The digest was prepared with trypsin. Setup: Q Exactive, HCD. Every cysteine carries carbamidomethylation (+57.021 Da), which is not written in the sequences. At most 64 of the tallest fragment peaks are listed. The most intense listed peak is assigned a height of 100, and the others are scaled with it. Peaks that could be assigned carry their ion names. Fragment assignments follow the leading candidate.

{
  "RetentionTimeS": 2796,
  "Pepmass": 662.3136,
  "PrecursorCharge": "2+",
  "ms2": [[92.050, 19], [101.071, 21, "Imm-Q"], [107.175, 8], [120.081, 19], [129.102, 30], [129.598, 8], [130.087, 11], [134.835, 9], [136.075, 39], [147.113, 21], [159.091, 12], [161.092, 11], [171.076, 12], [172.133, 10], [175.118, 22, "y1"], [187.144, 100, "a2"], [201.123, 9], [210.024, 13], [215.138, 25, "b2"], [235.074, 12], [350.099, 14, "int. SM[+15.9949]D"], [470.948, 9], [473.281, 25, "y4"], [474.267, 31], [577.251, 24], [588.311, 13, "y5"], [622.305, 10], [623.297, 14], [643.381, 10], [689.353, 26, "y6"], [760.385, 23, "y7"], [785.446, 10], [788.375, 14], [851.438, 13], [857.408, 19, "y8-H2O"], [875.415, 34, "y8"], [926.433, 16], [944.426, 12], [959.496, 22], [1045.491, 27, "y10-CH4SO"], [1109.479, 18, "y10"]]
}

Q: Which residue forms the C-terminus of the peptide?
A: Arginine (R)

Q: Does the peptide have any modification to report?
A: Yes, the peptide bears oxidation on M4.

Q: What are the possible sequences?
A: TISM[+15.9949]DATDGLQR
Conf.: 99%